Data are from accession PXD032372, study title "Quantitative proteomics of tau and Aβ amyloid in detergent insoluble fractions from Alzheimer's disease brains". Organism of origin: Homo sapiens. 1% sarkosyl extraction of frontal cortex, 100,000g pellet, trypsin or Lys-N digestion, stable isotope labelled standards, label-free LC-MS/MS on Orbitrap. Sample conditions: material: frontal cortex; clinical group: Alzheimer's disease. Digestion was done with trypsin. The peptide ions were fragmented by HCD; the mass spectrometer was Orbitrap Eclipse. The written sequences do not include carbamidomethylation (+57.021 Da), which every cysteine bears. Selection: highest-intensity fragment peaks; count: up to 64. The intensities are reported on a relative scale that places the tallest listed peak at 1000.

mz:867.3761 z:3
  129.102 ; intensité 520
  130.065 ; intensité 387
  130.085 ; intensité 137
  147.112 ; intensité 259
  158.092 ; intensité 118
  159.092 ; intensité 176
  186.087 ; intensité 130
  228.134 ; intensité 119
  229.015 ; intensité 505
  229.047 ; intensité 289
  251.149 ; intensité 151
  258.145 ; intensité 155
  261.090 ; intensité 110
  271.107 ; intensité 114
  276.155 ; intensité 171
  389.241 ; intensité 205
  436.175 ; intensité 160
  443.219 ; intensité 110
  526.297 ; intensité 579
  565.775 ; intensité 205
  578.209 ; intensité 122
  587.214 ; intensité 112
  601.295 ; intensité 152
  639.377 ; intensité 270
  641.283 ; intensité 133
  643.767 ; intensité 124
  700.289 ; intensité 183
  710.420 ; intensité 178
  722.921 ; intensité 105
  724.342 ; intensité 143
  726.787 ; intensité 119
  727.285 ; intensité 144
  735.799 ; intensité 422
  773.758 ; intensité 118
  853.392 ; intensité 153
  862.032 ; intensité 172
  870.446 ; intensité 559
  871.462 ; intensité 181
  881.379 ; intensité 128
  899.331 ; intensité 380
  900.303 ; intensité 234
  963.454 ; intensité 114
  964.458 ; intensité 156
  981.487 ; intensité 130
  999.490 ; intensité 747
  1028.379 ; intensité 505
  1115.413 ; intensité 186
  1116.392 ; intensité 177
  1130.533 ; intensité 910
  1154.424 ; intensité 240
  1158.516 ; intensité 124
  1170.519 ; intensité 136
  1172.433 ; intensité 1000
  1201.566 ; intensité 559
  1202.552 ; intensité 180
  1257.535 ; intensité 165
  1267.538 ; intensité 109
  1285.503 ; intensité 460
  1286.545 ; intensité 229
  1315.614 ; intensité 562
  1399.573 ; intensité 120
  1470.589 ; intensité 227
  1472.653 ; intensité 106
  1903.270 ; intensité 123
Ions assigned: y1-18 (129.10), y1-17 (130.09), y1 (147.11), internal NA-28 (158.09), W immonium (159.09), internal NA (186.09), internal LN (228.13), internal LH (251.15), y2-18 (258.15), internal ME (261.09), y2 (276.16), y3 (389.24), y4 (526.30), y9(2+) (565.78), b10-17(2+) (578.21), y10(2+) (601.30), y5 (639.38), b12(2+) (700.29), y6 (710.42), b13-18(2+) (726.79), b13-17(2+) (727.29), b13(2+) (735.80), y7 (870.45), b7 (899.33), y8-18 (981.49), y8 (999.49), b8 (1028.38), b9 (1115.41), y9 (1130.53), b10-18 (1154.42), b10 (1172.43), y10 (1201.57), b11 (1285.50), y11 (1315.61), b12 (1399.57), b13 (1470.59)
Matches:
1) KPD(-18.01)CDDWESGLNAMECALHLEK (confidence 30%)
2) KPDCD(-18.01)DWESGLNAMECALHLEK (confidence 30%)
3) KPDCDD(-18.01)WESGLNAMECALHLEK (confidence 30%)
From protein: Ferritin heavy chain (FTH1, P02794); Location: 88-109; Neutral mass: 2599.106 Da